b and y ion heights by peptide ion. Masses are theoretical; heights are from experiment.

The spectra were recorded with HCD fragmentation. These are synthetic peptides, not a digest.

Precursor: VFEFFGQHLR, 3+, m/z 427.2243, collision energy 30
175.119 23 y1
213.135 4 y3^2
247.144 15 b2
288.203 19 y2
305.675 15 y5^2
379.209 41 y6^2
425.262 29 y3
452.743 35 y7^2
517.264 11 y8^2
553.320 15 y4
590.799 10 y9^2
610.342 100 y5
757.410 77 y6
904.479 43 y7
1033.521 9 y8

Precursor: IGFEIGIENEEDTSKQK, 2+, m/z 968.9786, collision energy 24
147.113 3 y1
171.113 3 b2
275.171 14 y2
318.181 9 b3
403.266 8 y3
447.224 73 b4
490.298 10 y4
560.308 30 b5
591.346 24 y5
617.329 25 b6
689.328 10 y12^2
706.373 11 y6
730.413 18 b7
745.870 28 y13^2
810.392 23 y14^2
835.416 10 y7
859.456 9 b8
883.926 22 y15^2
895.926 7 b16^2
912.437 20 y16^2
964.458 11 y8
973.499 4 b9
1078.501 33 y9
1102.542 6 b10
1207.544 56 y10
1231.584 7 b11
1320.628 17 y11
1346.611 11 b12
1377.649 100 y12
1490.733 24 y13
1619.776 3 y14
1662.786 5 b15

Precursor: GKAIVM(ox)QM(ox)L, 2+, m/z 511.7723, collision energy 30
132.102 20 y1
186.124 100 b2
257.161 33 b3
279.137 55 y2
308.678 15 b6^2
370.245 86 b4
372.707 40 b7^2
407.196 46 y3
446.225 37 b8^2
469.313 77 b5
554.231 83 y4
616.349 25 b6
653.300 37 y5
744.407 71 b7
837.421 20 y7
891.443 17 b8

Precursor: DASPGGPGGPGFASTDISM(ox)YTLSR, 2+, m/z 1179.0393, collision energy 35
175.119 43 y1
187.071 15 b2
262.151 55 y2
274.103 13 b3
375.235 39 y3
476.283 57 y4
485.199 13 b6
582.252 4 b7
639.346 36 y5
754.359 3 y13^2
786.381 16 y6
831.396 30 y15^2
850.369 4 b11
859.906 12 y16^2
873.413 52 y7
888.417 4 y17^2
936.943 67 y18^2
965.454 28 y19^2
986.498 30 y8
997.437 7 b12
1042.491 100 y21^2
1068.474 4 b13
1086.007 10 y22^2
1101.525 16 y9
1202.572 16 y10
1289.604 31 y11
1360.641 30 y12

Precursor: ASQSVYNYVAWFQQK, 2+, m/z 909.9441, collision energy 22
147.113 5 y1
275.171 8 y2
287.135 6 b3
374.167 11 b4
403.230 14 y3
473.235 14 b5
550.298 42 y4
636.299 8 b6
736.378 32 y5
750.342 6 b7
807.415 44 y6
830.910 12 y13^2
874.426 5 y14^2
906.483 29 y7
913.405 12 b8
1012.473 11 b9
1069.547 25 y8
1083.510 12 b10
1183.589 36 y9
1269.590 11 b11
1346.653 100 y10
1416.658 7 b12
1445.721 11 y11
1532.753 15 y12

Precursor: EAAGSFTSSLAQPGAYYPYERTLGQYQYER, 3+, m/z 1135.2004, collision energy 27
175.119 4 y1
201.087 4 b2
416.178 2 b5
563.246 2 b6
664.294 2 b7
838.358 1 b9
851.913 12 y13^2
933.444 11 y14^2
951.442 2 b10
1014.976 6 y15^2
1022.479 2 b11
1050.495 2 y16^2
1079.005 5 y17^2
1127.532 100 y18^2
1150.537 5 b12
1191.561 21 y19^2
1227.080 37 y20^2
1283.622 14 y21^2
1327.138 15 y22^2
1370.654 21 y23^2
1421.178 20 y24^2
1494.712 11 y25^2
1538.228 4 y26^2
1538.712 6 b16
1566.739 4 y27^2

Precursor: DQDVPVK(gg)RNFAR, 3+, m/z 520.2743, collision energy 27
175.119 1 y1
244.093 13 b2
359.120 19 b3
453.257 1 y6^2
458.188 2 b4
502.791 2 y7^2
551.317 100 y8^2
600.852 29 y9^2
658.365 90 y10^2

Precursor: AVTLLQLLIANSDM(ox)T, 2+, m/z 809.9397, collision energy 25
171.113 9 b2
267.101 40 y2
272.160 21 b3
382.128 15 y3
385.245 38 b4
469.160 22 y4
498.329 39 b5
583.203 34 y5
626.387 31 b6
654.240 100 y6
739.471 67 b7
767.324 72 y7
852.555 67 b8
880.408 28 y8
965.639 39 b9
993.492 13 y9
1036.677 12 b10
1121.551 14 y10
1234.635 6 y11

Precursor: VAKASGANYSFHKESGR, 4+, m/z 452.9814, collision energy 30
171.113 11 b2
175.119 7 y1
232.140 6 y2
293.171 3 b7^2
319.172 18 y3
370.245 2 b4
370.849 3 y9^3
408.863 7 y10^3
448.215 27 y4
474.238 6 y8^2
514.298 15 b6
546.938 34 y15^3
555.770 5 y9^2
570.617 48 y16^3
585.336 31 b7
612.791 79 y10^2
648.310 13 y11^2
676.821 23 y12^2
720.337 55 y13^2
755.855 100 y14^2

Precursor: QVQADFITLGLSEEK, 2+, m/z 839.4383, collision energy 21
147.113 7 y1
228.134 42 b2
276.155 8 y2
356.193 19 b3
405.198 12 y3
427.230 11 b4
492.230 38 y4
542.257 13 b5
605.314 14 y5
662.336 70 y6
689.325 12 b6
725.875 29 y13^2
775.420 34 y7
802.409 19 b7
876.467 100 y8
903.457 6 b8
989.551 50 y9
1016.541 7 b9
1073.563 8 b10
1136.620 41 y10
1186.647 6 b11
1251.647 45 y11
1322.684 46 y12
1450.742 57 y13

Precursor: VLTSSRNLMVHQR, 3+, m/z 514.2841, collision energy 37
175.119 32 y1
213.160 10 b2
303.178 3 y2
440.236 12 y3
449.240 2 y7^2
539.305 9 y4
570.806 2 y9^2
614.322 20 y10^2
664.846 100 y11^2
670.345 11 y5
721.388 33 y12^2
897.472 7 y7

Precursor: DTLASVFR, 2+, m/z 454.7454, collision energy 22
217.082 33 b2
322.187 5 y2
330.166 17 b3
346.708 14 y6^2
401.203 12 b4
421.256 8 y3
488.235 1 b5
508.288 66 y4
579.325 100 y5
692.409 50 y6

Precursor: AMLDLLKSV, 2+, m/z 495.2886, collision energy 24
118.086 10 y1
203.085 64 b2
205.118 26 y2
316.169 9 b3
333.213 21 y3
394.250 21 y7^2
431.196 11 b4
446.297 16 y4
459.770 4 y8^2
544.280 11 b5
559.381 22 y5
657.364 17 b6
674.408 56 y6
787.492 100 y7
872.491 8 b8
918.533 4 y8